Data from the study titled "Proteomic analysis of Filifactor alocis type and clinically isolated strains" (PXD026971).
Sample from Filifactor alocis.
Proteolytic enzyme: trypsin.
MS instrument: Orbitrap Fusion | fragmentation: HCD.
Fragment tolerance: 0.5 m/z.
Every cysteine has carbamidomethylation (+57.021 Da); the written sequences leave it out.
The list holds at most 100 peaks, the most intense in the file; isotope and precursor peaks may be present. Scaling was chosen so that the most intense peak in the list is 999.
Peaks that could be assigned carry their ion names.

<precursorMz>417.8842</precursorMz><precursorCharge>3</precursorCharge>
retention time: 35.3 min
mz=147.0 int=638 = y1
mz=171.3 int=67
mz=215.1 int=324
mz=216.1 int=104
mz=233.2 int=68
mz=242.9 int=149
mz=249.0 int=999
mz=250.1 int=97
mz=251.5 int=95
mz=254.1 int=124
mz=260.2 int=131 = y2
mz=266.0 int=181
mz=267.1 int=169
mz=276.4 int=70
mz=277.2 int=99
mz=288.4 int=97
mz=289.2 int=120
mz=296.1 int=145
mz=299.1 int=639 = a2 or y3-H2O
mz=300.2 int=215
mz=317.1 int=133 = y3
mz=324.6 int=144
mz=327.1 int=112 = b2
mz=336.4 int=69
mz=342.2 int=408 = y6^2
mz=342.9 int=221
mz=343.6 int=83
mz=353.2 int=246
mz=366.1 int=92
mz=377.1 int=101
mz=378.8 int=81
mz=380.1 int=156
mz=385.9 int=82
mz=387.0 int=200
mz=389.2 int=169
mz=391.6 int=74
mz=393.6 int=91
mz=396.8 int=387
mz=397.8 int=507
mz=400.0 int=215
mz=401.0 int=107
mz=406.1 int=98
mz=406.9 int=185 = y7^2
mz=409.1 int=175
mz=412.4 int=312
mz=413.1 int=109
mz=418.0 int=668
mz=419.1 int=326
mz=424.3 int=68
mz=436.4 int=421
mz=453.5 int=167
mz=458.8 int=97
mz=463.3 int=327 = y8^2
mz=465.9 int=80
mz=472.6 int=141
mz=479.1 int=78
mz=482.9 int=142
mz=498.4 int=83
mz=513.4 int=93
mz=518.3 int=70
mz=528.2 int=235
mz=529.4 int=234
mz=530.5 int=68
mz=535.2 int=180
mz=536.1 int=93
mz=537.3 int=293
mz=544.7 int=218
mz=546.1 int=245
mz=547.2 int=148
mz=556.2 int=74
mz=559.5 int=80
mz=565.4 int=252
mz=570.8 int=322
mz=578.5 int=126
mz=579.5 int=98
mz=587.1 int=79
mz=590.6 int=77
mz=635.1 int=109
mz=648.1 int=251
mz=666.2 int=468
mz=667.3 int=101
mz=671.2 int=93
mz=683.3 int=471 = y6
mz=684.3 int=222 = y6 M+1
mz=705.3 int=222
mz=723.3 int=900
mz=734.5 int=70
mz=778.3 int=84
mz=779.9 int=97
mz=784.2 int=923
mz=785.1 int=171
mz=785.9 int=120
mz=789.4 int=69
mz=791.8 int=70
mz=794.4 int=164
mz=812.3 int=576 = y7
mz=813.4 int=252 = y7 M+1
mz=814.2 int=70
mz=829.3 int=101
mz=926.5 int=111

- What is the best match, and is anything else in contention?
  YYIEHQTGLK, very strong, 99%

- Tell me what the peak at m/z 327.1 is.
  m/z: 327.1 | Ion: b2 | Description: the first 2 residues (YY), charge 1+

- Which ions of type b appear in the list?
  b2.

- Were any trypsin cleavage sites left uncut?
  Count: 0.

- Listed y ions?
  y1, y2, y3, y6, y7 and y8.